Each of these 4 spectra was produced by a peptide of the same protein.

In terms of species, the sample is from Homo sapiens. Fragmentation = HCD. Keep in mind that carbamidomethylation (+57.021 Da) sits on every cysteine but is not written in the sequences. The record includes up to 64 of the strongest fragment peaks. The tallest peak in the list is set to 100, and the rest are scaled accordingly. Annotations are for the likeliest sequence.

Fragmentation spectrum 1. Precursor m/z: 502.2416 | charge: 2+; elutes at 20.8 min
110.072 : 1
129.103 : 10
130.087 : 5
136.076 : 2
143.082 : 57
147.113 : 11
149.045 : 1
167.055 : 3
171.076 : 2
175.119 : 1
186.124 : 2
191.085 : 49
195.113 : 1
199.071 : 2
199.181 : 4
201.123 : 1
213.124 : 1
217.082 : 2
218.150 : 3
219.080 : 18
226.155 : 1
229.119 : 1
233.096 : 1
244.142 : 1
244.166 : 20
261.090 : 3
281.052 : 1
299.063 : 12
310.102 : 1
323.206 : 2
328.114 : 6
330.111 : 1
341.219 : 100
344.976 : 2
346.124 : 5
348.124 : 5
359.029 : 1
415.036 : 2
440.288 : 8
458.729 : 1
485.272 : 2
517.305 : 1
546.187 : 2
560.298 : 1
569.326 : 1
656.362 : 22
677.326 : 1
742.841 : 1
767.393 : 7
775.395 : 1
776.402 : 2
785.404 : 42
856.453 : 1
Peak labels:
y1 +K 147.113
y2 +P 244.166
y3 +P 341.219
y4 +V 440.288
y5 +E 569.326
y6 +S 656.362
y7 +E 785.404
y8²⁺ +M 458.729
b2 +SM 219.080
b3 +E 348.124
y1-H2O 129.103
y1-NH3 130.087
y2-H2O 226.155
y3-H2O 323.206
y7-H2O 767.393
b3-H2O 330.111
b5-H2O 546.187
a2 191.085
int(PP) 195.113
int(ES-H2O) 199.071
int(EV-CO) 201.123
int(ES) 217.082
int(EV) 229.119
int(ME-CO) 233.096
int(ME) 261.090
int(ESE-H2O) 328.114
int(ESE) 346.124
Putative IDs: {"SMESEVPPK": "99%"}

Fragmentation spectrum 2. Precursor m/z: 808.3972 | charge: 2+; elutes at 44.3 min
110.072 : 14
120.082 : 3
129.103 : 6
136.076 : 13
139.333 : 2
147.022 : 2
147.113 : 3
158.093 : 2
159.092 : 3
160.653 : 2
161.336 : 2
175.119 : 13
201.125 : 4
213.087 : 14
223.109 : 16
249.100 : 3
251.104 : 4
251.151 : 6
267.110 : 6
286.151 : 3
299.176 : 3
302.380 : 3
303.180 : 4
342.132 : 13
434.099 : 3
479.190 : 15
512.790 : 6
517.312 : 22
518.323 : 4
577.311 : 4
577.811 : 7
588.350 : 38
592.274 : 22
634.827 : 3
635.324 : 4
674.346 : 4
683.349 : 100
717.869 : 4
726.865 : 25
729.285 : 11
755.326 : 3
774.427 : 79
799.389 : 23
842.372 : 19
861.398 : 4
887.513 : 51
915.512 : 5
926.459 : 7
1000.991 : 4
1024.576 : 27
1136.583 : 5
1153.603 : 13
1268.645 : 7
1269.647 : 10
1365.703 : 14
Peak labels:
y1 +R 175.119
y2 +Q 303.180
y4 +TL 517.312
y5 +A 588.350
y6 +W 774.427
y7 +L 887.513
y8 +H 1024.576
y8²⁺ 512.790
y9 +E 1153.603
y9²⁺ 577.311
y10 +D 1268.645
y10²⁺ 634.827
y11 +P 1365.703
y11²⁺ 683.349
y12²⁺ +S 726.865
b2 +YS 251.104
b6 729.285
b7 +L 842.372
y1-NH3 158.093
y2-NH3 286.151
y9-NH3 1136.583
y11-H2O²⁺ 674.346
y12-H2O²⁺ 717.869
a2 223.109
p-H2O²⁺ 799.389
int(PD) 213.087
int(EH-H2O) 249.100
int(HL) 251.151
int(EH) 267.110
int(PDE) 342.132
int(PDEH) 479.190
int(PDEHL) 592.274
imm(H) 110.072
imm(Y) 136.076
imm(W) 159.092
y10²⁺ iso1 635.324
y10 iso1 1269.647
Putative IDs: {"YSPDEHLWATLQR": "99%"}

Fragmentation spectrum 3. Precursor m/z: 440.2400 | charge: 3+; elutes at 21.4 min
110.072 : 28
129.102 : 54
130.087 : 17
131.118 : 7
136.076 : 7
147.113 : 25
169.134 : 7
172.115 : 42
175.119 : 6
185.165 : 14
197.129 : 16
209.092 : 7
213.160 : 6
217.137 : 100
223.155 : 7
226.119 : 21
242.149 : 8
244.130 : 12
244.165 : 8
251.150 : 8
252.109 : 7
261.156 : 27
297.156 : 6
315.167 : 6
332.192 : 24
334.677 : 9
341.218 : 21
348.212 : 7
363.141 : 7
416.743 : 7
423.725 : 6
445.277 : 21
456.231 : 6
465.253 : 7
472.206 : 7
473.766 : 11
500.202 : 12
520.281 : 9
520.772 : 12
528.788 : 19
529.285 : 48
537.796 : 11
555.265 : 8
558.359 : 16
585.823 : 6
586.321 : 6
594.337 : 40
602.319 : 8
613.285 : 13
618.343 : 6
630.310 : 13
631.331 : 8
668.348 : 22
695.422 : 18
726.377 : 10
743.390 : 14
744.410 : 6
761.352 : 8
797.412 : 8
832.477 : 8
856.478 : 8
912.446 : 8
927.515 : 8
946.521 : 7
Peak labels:
y1 +K 147.113
y2 +N 261.156
y3 +A 332.192
y4 +L 445.277
y5 +L 558.359
y6 +H 695.422
y6²⁺ 348.212
y7 +H 832.477
y7²⁺ 416.743
y8 +N 946.521
y8²⁺ 473.766
y9²⁺ +Q 537.796
y10²⁺ +L 594.337
b6 761.352
y1-H2O 129.102
y1-NH3 130.087
y2-NH3 244.130
y3-NH3 315.167
y8-NH3²⁺ 465.253
y9-NH3²⁺ 529.285
y10-NH3²⁺ 585.823
b9-H2O²⁺ 520.772
a2 217.137
int(HL-CO) 223.155
int(LQ) 242.149
int(HL) 251.150
int(NH) 252.109
imm(H) 110.072
y10-NH3²⁺ iso1 586.321
Putative IDs: {"MLQNHHLLANK": "99%"}

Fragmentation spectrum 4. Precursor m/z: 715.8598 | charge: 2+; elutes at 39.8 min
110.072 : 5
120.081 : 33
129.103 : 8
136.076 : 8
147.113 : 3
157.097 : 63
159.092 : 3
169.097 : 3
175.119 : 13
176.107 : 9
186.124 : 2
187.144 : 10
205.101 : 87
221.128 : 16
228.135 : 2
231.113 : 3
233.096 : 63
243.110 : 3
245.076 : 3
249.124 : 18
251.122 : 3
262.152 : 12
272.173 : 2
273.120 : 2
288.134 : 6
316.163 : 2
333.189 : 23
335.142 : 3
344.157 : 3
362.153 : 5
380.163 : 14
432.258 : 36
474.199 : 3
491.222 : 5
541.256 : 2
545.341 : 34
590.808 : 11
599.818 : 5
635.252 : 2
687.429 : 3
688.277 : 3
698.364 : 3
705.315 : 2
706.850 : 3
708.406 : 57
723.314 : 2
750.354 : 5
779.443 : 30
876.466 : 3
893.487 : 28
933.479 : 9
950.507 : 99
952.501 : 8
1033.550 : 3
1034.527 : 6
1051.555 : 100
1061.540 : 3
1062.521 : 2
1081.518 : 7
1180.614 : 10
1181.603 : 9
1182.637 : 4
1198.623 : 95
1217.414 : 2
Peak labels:
y1 +R 175.119
y2 +S 262.152
y3 +A 333.189
y4 +V 432.258
y5 +I 545.341
y6 +Y 708.406
y7 +A 779.443
y8 +N 893.487
y9 +G 950.507
y10 +T 1051.555
y11 +F 1198.623
y11²⁺ 599.818
b2 +TM 233.096
b3 +F 380.163
b7 723.314
y3-NH3 316.163
y8-NH3 876.466
y9-NH3 933.479
y10-H2O 1033.550
y10-NH3 1034.527
y11-H2O 1180.614
y11-NH3 1181.603
y11-H2O²⁺ 590.808
b3-H2O 362.153
b6-NH3 635.252
a2 205.101
p-H2O²⁺ 706.850
int(FT-CO) 221.128
int(FT-H2O) 231.113
int(GNA) 243.110
int(FT) 249.124
int(TGN) 273.120
int(TGNA) 344.157
imm(F) 120.081
imm(Y) 136.076
Putative IDs: {"TMFTGNAYIVASR": "99%"}

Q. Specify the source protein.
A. Beta-1,3-galactosyl-O-glycosyl-glycoprotein beta-1,6-N-acetylglucosaminyltransferase 3 (GCNT3, O95395).

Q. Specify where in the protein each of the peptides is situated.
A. SMESEVPPK (251-259), TMFTGNAYIVASR (291-303), YSPDEHLWATLQR (326-338), MLQNHHLLANK (401-411).

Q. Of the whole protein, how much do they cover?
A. In residues: 46 of 438, or 11%.